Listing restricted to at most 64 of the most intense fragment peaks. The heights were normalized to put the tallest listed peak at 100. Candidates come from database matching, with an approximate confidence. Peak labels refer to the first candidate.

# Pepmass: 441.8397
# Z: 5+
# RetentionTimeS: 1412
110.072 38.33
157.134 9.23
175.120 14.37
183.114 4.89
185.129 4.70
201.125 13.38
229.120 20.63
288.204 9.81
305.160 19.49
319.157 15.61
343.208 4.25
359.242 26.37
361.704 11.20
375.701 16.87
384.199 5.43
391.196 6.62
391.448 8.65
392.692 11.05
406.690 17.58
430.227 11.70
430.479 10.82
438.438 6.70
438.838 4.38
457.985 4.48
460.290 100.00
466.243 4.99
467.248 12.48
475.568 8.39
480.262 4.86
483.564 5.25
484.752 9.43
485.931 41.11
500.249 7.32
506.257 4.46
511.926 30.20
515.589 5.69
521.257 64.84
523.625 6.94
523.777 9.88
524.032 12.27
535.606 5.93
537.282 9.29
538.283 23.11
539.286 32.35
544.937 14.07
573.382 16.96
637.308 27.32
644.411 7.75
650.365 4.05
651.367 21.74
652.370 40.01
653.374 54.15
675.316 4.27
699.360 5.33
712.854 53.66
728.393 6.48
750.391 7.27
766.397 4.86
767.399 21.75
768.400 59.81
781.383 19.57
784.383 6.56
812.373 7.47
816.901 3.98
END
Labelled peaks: 110.072 -> immonium H, 157.134 -> AI-28 internal, 175.120 -> y(1), 185.129 -> AI internal, 201.125 -> a(2), 229.120 -> b(2), 288.204 -> y(2), 319.157 -> b(5)^2, 359.242 -> y(3), 375.701 -> b(6)^2, 460.290 -> y(4), 475.568 -> b(11)^3, 485.931 -> y(12)^3, 500.249 -> b(4), 521.257 -> b(12)^3, 523.625 -> y(13)^3, 544.937 -> b(13)^3, 637.308 -> b(5), 644.411 -> y(6), 675.316 -> PERYE internal, 712.854 -> b(11)^2, 728.393 -> y(12)^2, 750.391 -> b(6), 781.383 -> b(12)^2, 812.373 -> PERYEH internal, 816.901 -> b(13)^2
Proposed sequence: LDRDHLPERYEHAITALR - high, 99%
Modifications: none; Precursor error: +7.7 ppm; Protein: PBS lyase (C3Y92_05185, A0A4P6HI03); Observed mass: 2204.162 Da; Order taken from the database: L1-D2, R3-D4, P7-E11

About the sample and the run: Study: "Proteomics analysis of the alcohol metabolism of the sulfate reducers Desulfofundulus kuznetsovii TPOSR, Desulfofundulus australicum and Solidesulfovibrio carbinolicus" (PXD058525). For digestion, trypsin was used. Peptides were fragmented with HCD and the spectra were recorded on Orbitrap Exploris 480.